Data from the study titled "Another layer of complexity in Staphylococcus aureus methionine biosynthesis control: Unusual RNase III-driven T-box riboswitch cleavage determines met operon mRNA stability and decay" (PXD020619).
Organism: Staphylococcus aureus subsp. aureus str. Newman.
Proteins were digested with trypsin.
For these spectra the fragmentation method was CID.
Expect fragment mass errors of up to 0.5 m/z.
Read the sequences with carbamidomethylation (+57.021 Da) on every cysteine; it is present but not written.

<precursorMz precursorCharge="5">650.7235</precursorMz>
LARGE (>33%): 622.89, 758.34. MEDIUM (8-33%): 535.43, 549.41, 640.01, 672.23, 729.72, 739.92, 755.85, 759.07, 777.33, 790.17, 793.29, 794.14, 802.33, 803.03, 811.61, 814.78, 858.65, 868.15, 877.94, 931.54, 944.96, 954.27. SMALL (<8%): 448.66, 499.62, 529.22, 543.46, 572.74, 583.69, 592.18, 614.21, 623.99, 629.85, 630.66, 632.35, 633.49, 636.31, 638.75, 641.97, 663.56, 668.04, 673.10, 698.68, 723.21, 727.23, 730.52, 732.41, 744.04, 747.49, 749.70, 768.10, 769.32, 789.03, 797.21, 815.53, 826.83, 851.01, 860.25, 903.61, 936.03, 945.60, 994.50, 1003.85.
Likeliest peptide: ESK[Label:13C(6)15N(2)]NDPELGK[Label:13C(6)15N(2)]YWASLGDVFVNDAFGTAHR[Label:13C(6)15N(4)] [highly likely]
Mods: a heavy SILAC label on K3, a heavy SILAC label on K10 and a heavy SILAC label on R29; Molecular formula: C126[13C]18H211N31[15N]8O46; Calculated mass: 3248.5737 Da; Mass error: +2.3 ppm; Bonds covered: 6 of 28; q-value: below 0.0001; From protein: Phosphoglycerate kinase (pgk, A6QF82); Measured neutral mass: 3248.581 Da; Order not shown by the fragments: E1-L8, G9-A13, G16-D17, F19-R29
Ions assigned: y11(2+) 622.89, y16(2+) 858.65, y21(3+) 777.33, b14(2+) 811.61, b15(2+) 868.15, b17(2+) 954.27, b17-18(2+) 944.96, y14(2+) or y20(3+) 758.34, y15(2+) or y22(3+) 814.78